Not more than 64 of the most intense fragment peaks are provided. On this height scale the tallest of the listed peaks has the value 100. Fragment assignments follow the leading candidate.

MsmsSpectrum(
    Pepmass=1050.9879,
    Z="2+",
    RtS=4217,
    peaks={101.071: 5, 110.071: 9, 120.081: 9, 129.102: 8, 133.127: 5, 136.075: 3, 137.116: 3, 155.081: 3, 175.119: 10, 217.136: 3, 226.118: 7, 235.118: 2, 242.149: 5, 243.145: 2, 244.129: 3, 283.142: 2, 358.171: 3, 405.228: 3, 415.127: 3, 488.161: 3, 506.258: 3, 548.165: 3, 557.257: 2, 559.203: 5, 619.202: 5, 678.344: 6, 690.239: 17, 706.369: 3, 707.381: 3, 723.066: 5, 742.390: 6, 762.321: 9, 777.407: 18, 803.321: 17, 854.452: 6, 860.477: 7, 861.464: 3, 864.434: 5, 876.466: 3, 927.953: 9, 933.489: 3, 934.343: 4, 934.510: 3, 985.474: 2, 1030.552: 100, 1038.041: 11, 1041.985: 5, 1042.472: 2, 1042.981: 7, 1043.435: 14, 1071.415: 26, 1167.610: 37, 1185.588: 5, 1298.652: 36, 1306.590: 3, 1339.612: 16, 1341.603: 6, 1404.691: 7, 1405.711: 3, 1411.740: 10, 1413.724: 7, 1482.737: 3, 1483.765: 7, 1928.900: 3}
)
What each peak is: 175.119 = y1, 405.228 = y3, 678.344 = y5, 777.407 = y6, 1030.552 = y9, 1167.610 = y10, 1298.652 = y11, 1411.740 = y12, 706.369 = y12++, 927.953 = y17++, 985.474 = y18++, 548.165 = b5, 619.202 = b6, 690.239 = b7, 803.321 = b8, 1071.415 = b10, 415.127 = b4-H2O, 1041.985 = precursor-H2O++, 1042.472 = precursor-NH3++, 155.081 = internal PG, 235.118 = internal HP, 110.071 = immonium H
Proposed peptide: MDEGDAAIMHPGVVC[+57.0215]IMVR
Conf.: 99%
Modifications: carbamidomethylation on C15
Elemental formula: C87H145N25O27S4
Theoretical neutral mass: 2099.9625 Da
Precursor error: -0.6 ppm
Explained intensity: 60%
Protein: WD repeat- and FYVE domain-containing protein 4 (WDFY4, Q6ZS81)
Location: 821-839
Taxon: Homo sapiens
Observed mass: 2099.961 Da
Residues the ladder does not order: E3-D5, P11-V13, C15-I16, M17-V18

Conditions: The sample was sourced from Homo sapiens. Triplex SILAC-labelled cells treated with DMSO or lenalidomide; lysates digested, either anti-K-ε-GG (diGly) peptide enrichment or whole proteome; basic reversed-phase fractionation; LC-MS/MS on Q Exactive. The sample: extract: whole proteome; method: triplex SILAC (light/medium/heavy), basic reversed-phase fractionation, Q Exactive; silac mix: light lenalidomide 1 uM, medium lenalidomide 10 uM, heavy DMSO; fraction: 10. Digestion enzyme: trypsin. The spectra were recorded with HCD fragmentation.